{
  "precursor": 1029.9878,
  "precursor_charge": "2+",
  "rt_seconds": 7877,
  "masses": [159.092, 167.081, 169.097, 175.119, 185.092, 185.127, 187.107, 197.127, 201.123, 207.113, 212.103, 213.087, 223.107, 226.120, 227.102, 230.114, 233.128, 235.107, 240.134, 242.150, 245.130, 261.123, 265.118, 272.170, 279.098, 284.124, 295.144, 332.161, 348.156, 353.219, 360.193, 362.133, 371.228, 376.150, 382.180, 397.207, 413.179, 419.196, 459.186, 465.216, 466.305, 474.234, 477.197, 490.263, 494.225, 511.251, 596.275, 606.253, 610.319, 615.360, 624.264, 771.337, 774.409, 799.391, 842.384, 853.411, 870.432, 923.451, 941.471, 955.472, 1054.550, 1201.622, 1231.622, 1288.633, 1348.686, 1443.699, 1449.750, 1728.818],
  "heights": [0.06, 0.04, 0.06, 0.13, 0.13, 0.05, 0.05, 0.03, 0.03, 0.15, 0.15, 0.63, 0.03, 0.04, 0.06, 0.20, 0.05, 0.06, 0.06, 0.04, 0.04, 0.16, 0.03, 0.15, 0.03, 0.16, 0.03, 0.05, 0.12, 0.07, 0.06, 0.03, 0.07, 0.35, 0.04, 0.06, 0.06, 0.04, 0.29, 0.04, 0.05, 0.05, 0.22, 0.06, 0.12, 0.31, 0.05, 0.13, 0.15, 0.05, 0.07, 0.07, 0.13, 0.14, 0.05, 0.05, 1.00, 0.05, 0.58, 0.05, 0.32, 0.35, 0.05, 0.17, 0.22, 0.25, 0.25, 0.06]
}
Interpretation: YAPDYTFFLAPYVNSYK
Match probability: 90%
Modifications: none; Precursor error: -8.0 ppm; Intensity explained: 66%; Bond coverage: 11 of 16; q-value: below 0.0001; Protein: Gamma-glutamylisopropylamide synthetase, putative (SPO2607, Q5LQ88); Observed mass: 2057.961 Da; Order not fixed by the main ion series: Y1-A2, D4-Y5, P11-Y12, S15-K17
Peak annotations: 397.207 (y3) | 511.251 (y4) | 610.319 (y5) | 870.432 (y7) | 941.471 (y8) | 1054.550 (y9) | 1201.622 (y10) | 1348.686 (y11) | 1449.750 (y12) | 235.107 (b2) | 332.161 (b3) | 494.225 (y4-NH3) | 853.411 (y7-NH3) | 923.451 (y8-H2O) | 207.113 (a2) | 169.097 (internal AP) | 185.092 (internal PD-CO) | 185.127 (internal LA) | 213.087 (internal PD) | 233.128 (internal PY-CO) | 261.123 (internal PY) | 265.118 (internal YT) | 279.098 (internal DY) | 284.124 (internal APD) | 295.144 (internal FF) | 360.193 (internal PYV) | 376.150 (internal PDY) | 474.234 (internal PYVN) | 477.197 (internal PDYT) | 624.264 (internal PDYTF) | 771.337 (internal PDYTFF)

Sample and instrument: Organisms in this study: Alteromonas macleodii and Ruegeria pomeroyi DSS-3. Two copiotrophic marine bacteria, Ruegeria pomeroyi DSS-3 and Alteromonas macleodii MIT1002, were grown in batch culture on glucose, acetate, or both at equal carbon equivalents. Growth, uptake, respiration and gene and protein expression were followed through the growth cycle to understand determinants of bacterial growth and carbon use efficiency. Proteomes of biological triplicates were measured by label-free LC-MS/MS. Recorded for this sample: strain: DSS-3; material: cells; medium: acetate. Digested with trypsin. Spectra were acquired on Orbitrap Fusion.